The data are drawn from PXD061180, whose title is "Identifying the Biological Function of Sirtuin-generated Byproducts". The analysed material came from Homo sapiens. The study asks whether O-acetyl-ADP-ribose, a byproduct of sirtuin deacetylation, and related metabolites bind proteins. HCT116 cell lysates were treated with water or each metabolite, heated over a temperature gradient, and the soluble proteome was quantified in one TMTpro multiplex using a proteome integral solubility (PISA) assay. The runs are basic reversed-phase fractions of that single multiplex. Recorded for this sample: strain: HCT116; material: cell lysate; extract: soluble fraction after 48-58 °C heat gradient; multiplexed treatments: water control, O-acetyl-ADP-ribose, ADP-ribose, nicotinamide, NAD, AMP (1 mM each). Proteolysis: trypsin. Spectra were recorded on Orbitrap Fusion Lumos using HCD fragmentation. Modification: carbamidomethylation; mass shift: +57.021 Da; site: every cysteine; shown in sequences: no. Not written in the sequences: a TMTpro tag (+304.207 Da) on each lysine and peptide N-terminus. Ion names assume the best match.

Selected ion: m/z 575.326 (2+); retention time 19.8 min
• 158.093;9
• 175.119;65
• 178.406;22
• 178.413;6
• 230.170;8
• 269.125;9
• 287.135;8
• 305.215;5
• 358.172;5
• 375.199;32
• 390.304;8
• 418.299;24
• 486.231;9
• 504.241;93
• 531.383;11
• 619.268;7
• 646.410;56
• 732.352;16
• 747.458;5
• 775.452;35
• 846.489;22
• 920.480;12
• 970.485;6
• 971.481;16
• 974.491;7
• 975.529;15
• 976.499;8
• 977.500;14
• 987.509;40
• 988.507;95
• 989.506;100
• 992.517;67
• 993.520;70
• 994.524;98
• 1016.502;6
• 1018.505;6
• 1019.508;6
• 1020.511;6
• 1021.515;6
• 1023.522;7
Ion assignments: 158.09 (y1-17), 175.12 (y1), 287.14 (y2-17), 305.22 (tag ion), 358.17 (y3-17), 375.20 (y3), 390.30 (a1), 418.30 (b1), 486.23 (y4-18), 504.24 (y4), 531.38 (b2), 619.27 (y5), 646.41 (b3), 732.35 (y6), 747.46 (a4), 775.45 (b4), 846.49 (b5), 975.53 (b6)
Candidate: LIDEAER - 35%; alternatively LDIEAER - 20%; alternatively IDLEAER - 20%